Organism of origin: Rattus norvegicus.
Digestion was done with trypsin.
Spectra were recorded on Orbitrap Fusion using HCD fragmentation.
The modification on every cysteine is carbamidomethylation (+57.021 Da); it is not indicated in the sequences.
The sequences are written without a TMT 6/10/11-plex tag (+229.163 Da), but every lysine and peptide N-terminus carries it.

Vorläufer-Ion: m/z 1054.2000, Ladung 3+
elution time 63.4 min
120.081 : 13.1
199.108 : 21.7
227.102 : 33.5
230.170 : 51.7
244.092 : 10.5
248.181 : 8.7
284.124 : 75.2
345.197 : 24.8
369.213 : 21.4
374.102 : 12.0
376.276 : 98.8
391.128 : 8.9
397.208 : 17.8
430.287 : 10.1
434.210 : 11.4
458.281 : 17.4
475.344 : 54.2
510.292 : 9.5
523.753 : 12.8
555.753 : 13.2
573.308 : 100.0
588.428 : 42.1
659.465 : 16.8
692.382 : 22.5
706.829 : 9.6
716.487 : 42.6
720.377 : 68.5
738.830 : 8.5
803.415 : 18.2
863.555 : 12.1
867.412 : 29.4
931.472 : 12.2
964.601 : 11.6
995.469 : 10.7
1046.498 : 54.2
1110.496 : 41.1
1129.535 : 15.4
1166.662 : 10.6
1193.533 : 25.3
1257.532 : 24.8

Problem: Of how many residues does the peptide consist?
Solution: Its length is 24 residues.

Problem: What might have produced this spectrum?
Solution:
- DLDFM[Oxidation]QDM[Oxidation]PEGLLLDSDTFGALVK, 99%

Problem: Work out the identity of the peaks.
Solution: Imm-F (120.081); int(PE-CO) (199.108); int(PE) (227.102); tag ion (230.170); int(QD) (244.092); int(PEG) (284.124); b(1) (345.197); y(1) (376.276); int(M[Oxidation]QD) (391.128); int(PEGL) (397.208); a(2) (430.287); b(2) (458.281); y(2) (475.344); int(PEGLL) (510.292); b(3) (573.308); y(3) (588.428); y(4) (659.465); a(4) (692.382); y(5) (716.487); b(4) (720.377); b(5)-CH4SO (803.415); y(6) (863.555); b(5) (867.412); b(6)-CH4SO (931.472); y(7) (964.601); b(6) (995.469); b(7)-CH4SO (1046.498); b(7) (1110.496); y(9) (1166.662); b(8)-CH4SO (1193.533); b(8) (1257.532)

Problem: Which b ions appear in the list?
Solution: b1, b2, b3, b4, b5, b6, b7 and b8.

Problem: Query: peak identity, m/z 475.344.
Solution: mz=475.344; ion=y(2); description=the last 2 residues (VK), charge 1+